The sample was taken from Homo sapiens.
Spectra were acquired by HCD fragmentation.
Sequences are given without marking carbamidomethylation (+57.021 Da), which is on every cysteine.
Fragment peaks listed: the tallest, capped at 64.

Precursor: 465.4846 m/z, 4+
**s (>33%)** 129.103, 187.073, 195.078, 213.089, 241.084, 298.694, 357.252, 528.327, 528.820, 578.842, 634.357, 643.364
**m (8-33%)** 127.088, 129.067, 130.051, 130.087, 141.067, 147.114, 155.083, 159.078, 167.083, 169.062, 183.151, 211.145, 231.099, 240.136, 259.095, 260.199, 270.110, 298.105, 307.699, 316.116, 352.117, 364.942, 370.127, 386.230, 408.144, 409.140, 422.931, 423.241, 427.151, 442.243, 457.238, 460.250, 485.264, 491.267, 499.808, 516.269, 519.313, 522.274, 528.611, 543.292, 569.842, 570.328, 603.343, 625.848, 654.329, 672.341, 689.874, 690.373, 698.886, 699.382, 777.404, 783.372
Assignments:
y(1)-H2O: 129.103
y(1)-NH3: 130.087
internal TG-H2O: 141.067
y(1): 147.114
internal TG: 159.078
internal EG-H2O: 169.062
internal PI-CO: 183.151
internal EG: 187.073
internal PI: 211.145
a(2): 231.099
b(2)-H2O: 241.084
b(2): 259.095
y(2): 260.199
internal EEG-H2O: 298.105
y(5)-H2O++: 298.694
y(5)++: 307.699
internal EEG: 316.116
y(3): 357.252
b(3)-H2O: 370.127
y(10)+++: 386.230
b(4)-H2O: 427.151
internal GLRD: 442.243
y(13)+++: 491.267
y(8)++: 499.808
y(9)-H2O++: 519.313
y(10)-H2O++: 569.842
y(10)-NH3++: 570.328
y(10)++: 578.842
y(11)-H2O++: 634.357
y(11)++: 643.364
y(12)-H2O++: 698.886
Call: EEEGEETGLRDEKPIK
Assignment confidence: 99%
Monoisotopic mass: 1857.8956 Da
Explained intensity: 58%
Protein: Leucine-rich repeat flightless-interacting protein 1 (LRRFIP1, Q32MZ4)
Protein positions: 500-515
Protein's organism: Homo sapiens
Precursor neutral mass: 1857.909 Da
Residues the ladder does not order: G4-E5, T7-G8, L9-D11, E12-K13